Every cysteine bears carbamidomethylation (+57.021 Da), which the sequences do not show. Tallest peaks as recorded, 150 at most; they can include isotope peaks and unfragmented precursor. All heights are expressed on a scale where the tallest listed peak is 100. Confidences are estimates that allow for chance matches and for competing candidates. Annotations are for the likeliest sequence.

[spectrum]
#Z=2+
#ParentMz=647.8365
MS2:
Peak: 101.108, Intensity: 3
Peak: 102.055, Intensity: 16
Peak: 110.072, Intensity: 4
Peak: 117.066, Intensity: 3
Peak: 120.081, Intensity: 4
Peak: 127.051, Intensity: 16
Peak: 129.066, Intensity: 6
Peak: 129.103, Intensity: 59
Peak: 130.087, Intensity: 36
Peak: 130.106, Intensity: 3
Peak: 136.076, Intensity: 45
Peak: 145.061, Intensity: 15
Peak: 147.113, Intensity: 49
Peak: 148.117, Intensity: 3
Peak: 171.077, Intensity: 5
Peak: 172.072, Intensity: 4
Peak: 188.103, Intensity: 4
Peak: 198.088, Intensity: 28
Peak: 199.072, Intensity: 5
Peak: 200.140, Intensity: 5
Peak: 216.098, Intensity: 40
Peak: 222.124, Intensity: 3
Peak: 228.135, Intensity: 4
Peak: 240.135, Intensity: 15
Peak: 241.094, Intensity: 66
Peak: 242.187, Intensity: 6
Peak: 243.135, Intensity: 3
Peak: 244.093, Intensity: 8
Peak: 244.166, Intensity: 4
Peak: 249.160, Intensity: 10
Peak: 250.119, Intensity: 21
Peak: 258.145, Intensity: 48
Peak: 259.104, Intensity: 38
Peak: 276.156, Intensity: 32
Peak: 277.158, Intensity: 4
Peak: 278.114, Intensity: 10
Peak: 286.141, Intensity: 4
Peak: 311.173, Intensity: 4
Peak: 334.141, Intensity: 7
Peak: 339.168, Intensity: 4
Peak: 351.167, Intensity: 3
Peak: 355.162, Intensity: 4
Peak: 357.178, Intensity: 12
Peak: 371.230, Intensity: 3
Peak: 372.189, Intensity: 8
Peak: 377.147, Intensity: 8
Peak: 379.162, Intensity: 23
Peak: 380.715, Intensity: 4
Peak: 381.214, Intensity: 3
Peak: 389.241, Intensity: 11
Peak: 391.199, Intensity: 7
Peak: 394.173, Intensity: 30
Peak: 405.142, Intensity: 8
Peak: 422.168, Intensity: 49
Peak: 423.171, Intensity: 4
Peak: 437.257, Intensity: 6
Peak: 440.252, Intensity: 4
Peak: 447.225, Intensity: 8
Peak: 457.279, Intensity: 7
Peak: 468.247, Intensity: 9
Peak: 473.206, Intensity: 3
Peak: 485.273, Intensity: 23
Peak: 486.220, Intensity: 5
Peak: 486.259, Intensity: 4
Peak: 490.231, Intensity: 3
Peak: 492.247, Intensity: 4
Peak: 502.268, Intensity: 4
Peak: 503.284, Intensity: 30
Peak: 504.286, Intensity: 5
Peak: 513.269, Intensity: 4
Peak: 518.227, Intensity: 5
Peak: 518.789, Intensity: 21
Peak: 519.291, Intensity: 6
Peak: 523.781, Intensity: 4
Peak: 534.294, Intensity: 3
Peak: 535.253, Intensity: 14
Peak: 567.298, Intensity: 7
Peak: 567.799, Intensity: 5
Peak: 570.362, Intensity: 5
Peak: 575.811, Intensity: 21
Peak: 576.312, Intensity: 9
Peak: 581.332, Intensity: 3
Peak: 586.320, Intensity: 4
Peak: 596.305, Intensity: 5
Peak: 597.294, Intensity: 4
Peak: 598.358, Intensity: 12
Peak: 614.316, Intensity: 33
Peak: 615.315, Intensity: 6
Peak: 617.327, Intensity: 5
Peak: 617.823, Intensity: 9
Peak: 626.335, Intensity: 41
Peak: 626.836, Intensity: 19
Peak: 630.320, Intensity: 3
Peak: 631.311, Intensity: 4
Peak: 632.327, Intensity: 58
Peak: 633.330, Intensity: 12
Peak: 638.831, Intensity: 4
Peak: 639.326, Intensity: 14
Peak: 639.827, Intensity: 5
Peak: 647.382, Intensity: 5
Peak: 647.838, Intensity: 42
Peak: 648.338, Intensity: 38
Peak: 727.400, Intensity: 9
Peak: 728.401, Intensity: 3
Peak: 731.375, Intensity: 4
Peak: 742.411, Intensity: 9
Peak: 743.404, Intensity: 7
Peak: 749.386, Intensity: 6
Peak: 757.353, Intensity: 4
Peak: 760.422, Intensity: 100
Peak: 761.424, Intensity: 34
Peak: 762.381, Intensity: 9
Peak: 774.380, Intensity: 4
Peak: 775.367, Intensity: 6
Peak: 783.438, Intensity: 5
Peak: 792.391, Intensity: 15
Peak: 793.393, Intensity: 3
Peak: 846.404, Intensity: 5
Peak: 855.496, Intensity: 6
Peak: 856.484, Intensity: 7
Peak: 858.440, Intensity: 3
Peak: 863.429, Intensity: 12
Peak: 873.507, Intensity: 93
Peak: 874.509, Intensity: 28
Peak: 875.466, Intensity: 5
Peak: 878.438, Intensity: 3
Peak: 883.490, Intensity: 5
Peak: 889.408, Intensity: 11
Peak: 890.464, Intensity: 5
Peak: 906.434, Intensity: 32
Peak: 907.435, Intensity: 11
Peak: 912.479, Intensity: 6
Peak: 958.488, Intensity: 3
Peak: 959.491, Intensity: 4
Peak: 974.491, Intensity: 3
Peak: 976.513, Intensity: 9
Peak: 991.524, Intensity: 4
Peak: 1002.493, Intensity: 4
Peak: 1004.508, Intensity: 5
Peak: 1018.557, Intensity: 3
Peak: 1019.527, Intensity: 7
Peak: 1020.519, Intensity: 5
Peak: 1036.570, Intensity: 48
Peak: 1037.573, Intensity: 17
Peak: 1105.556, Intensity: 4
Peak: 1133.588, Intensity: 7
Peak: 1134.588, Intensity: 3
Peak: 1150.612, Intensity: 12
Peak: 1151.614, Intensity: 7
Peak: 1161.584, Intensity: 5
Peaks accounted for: 147.113 (y1 +K), 276.156 (y2 +E), 389.241 (y3 +I), 503.284 (y4 +N), 632.327 (y5 +E), 760.422 (y6 +K), 380.715 (y6++), 873.507 (y7 +L), 437.257 (y7++), 1036.570 (y8 +Y), 518.789 (y8++), 129.103 (y1-H2O), 130.087 (y1-NH3), 258.145 (y2-H2O), 371.230 (y3-H2O), 485.273 (y4-H2O), 486.259 (y4-NH3), 614.316 (y5-H2O), 742.411 (y6-H2O), 855.496 (y7-H2O), 856.484 (y7-NH3), 1018.557 (y8-H2O), 1133.588 (y9-H2O), 567.298 (y9-H2O++), 638.831 (parent-H2O++), 647.838 (parent++), 200.140 (internal-NI-CO), 216.098 (internal-EN-CO), 228.135 (internal-NI), 242.187 (internal-LK), 243.135 (internal-IE), 244.093 (internal-EN), 249.160 (internal-YL-CO), 277.158 (internal-YL), 339.168 (internal-ENI-H2O), 357.178 (internal-ENI), 372.189 (internal-KEN), 486.220 (internal-ENIE), 534.294 (internal-YLKE), 101.108 (imm(K)), 102.055 (imm(E)), 136.076 (imm(Y)), 130.106 (y1-H2O isotope), 148.117 (y1 isotope), 381.214 (y6++ isotope), 504.286 (y4 isotope), 519.291 (y8++ isotope), 567.799 (y9-H2O++ isotope), 615.315 (y5-H2O isotope), 633.330 (y5 isotope), 648.338 (parent++ isotope), 743.404 (y6-H2O isotope), 761.424 (y6 isotope), 874.509 (y7 isotope), 1037.573 (y8 isotope), 1134.588 (y9-H2O isotope)
Best hit: [+42.0106]-TN[+0.9840]YLKENIEK
Probability correct: 0.90
PTMs: acetylation on the N-terminus and deamidation on N2; Formula: C57H91N13O21; Matched intensity: 56%; Backbone bonds with an ion: 8 of 9; Neutral mass: 1293.658 Da

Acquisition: Derived from Borreliella burgdorferi. Sample conditions: run type: fraction series; strain: B31-5A4; extract: total proteome, high pH reversed-phase fractionation; fraction: fraction 9.